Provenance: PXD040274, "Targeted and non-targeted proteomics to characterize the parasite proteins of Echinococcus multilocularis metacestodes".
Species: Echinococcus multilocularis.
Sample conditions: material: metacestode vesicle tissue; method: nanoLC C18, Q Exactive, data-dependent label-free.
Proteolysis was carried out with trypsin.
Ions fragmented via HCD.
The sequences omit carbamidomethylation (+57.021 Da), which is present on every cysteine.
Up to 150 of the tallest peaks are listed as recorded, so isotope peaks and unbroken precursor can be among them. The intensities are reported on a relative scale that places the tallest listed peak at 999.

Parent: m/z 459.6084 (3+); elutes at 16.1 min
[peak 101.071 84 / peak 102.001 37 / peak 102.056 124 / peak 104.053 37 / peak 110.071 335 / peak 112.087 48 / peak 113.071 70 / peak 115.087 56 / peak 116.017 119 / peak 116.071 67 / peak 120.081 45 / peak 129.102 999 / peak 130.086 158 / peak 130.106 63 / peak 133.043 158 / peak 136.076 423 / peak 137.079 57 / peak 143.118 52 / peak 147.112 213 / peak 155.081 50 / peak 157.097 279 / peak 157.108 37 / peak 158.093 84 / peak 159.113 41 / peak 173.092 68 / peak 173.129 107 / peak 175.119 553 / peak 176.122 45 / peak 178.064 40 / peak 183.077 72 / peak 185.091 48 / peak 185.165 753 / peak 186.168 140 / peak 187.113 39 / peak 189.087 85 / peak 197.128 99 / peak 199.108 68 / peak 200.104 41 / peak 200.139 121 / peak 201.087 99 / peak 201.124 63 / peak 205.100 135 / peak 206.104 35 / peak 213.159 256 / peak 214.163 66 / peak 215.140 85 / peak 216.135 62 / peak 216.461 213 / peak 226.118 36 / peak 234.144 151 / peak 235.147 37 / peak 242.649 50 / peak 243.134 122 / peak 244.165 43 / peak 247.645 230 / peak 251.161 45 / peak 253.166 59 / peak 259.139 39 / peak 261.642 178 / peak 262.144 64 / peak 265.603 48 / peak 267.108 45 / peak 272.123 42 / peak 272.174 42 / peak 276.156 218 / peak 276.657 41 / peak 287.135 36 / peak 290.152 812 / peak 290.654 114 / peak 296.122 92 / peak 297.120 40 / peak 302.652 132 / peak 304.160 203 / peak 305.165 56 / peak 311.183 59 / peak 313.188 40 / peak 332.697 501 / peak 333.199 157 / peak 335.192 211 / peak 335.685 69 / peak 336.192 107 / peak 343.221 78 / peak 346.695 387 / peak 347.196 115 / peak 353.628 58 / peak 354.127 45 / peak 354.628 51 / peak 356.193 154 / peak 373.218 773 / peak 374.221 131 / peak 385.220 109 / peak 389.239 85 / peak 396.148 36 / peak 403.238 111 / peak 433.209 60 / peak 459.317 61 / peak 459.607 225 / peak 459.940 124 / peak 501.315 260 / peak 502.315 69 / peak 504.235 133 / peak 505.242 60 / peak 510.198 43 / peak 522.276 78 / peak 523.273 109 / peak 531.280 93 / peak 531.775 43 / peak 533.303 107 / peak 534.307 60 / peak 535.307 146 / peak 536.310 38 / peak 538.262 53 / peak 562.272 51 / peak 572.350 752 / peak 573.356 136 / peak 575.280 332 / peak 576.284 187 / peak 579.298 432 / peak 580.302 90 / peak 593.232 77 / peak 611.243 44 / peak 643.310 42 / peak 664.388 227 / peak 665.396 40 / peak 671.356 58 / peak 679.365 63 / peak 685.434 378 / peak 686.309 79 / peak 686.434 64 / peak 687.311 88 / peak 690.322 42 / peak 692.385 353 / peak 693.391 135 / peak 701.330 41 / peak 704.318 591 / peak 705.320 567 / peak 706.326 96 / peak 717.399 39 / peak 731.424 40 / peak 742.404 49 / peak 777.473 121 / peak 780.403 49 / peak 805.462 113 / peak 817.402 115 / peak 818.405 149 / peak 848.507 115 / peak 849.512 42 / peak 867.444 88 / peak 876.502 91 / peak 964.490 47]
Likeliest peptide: LRDHGLLAKPTR
Confidence: firm
Mods: none | Elemental formula: C60H105N21O16 | Calculated mass: 1375.8048 Da | Bond coverage: 8 of 11 | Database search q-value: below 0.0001 | Protein match: Ornithine aminotransferase (EmuJ_001032200, U6I0U1) | Position in protein: 367-378 | Residues whose order the peaks leave open: L1-D3, P10-T11
Peak annotations: 175.119: y1 | 373.218: y3 | 187.113: y3^2+ | 501.315: y4 | 251.161: y4^2+ | 572.350: y5 | 685.434: y6 | 343.221: y6^2+ | 385.220: b3 | 522.276: b4 | 261.642: b4^2+ | 579.298: b5 | 290.152: b5^2+ | 692.385: b6 | 346.695: b6^2+ | 805.462: b7 | 403.238: b7^2+ | 876.502: b8 | 157.108: y1-H2O | 158.093: y1-NH3 | 259.139: y2-NH3 | 356.193: y3-NH3 | 242.649: y4-NH3^2+ | 253.166: b2-NH3 | 562.272: b5-NH3 | 664.388: a6 | 777.473: a7 | 848.507: a8 | 459.607: precursor^3+ | 110.071: immonium H | 112.087: immonium R-NH3 | 176.122: y1 isotope | 262.144: b4^2+ isotope | 290.654: b5^2+ isotope | 347.196: b6^2+ isotope | 374.221: y3 isotope | 459.940: precursor^3+ isotope | 502.315: y4 isotope | 573.356: y5 isotope | 580.302: b5 isotope | 665.396: a6 isotope | 686.434: y6 isotope | 693.391: b6 isotope | 849.512: a8 isotope
Probably co-isolated: HEENTYPPSTGVGGHPR (4+), giving 267.108: b2 | 396.148: b3 | 523.273: y5 | 611.243: b5 | 679.365: y7 | 867.444: y9 | 964.490: y10